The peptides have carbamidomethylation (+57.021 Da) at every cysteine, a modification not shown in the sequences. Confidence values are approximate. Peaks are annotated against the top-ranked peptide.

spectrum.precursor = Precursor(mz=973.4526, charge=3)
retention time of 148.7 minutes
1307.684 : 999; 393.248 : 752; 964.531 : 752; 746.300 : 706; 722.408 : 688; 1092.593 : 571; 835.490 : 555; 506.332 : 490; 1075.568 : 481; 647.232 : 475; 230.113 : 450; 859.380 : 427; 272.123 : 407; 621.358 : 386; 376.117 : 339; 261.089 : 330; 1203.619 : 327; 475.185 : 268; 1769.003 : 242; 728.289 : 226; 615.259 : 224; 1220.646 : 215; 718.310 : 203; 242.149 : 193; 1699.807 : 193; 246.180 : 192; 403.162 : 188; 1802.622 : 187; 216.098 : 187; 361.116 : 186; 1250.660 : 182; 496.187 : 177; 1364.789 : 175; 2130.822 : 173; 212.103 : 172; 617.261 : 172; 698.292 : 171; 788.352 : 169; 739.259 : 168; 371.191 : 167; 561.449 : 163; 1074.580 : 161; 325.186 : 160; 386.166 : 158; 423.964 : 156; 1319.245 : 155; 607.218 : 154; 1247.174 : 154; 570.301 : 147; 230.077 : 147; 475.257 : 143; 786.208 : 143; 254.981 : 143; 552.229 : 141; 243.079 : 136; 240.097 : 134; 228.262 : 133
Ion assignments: 246.180 is y2, 393.248 is y3, 506.332 is y4, 621.358 is y5, 722.408 is y6, 835.490 is y7, 964.531 is y8, 1092.593 is y9, 1220.646 is y10, 1307.684 is y11, 1699.807 is y14, 272.123 is b3, 403.162 is b4, 647.232 is b6, 746.300 is b7, 859.380 is b8, 1074.580 is y9-H2O, 1075.568 is y9-NH3, 1203.619 is y10-NH3, 728.289 is b7-H2O, 718.310 is a7, 212.103 is TQ-H2O internal, 216.098 is SQ internal, 230.077 is DN internal, 230.113 is TQ internal, 243.079 is EM-H2O internal, 261.089 is EM internal, 361.116 is MDN internal, 371.191 is QEL internal, 376.117 is MED internal, 386.166 is QQE internal, 475.185 is MEDV internal, 475.257 is DLFV internal
Candidate: AAEMEDVITQMDNYSQQELTDLFVK
Confidence: high, 99%
Formula: C125H196N30O46S2 | Calculated monoisotopic mass: 2917.3361 Da | Explained intensity: 75% | Bond coverage: 16 of 24 | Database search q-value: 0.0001 | Measured neutral mass: 2917.336 Da

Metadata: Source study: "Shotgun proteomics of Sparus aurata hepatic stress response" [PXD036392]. Sampled organism(s): Sparus aurata. Recorded for this sample: material: liver; trial: overcrowding; time: 54 days. Peptides were produced with trypsin as the protease. These spectra were measured on Q Exactive.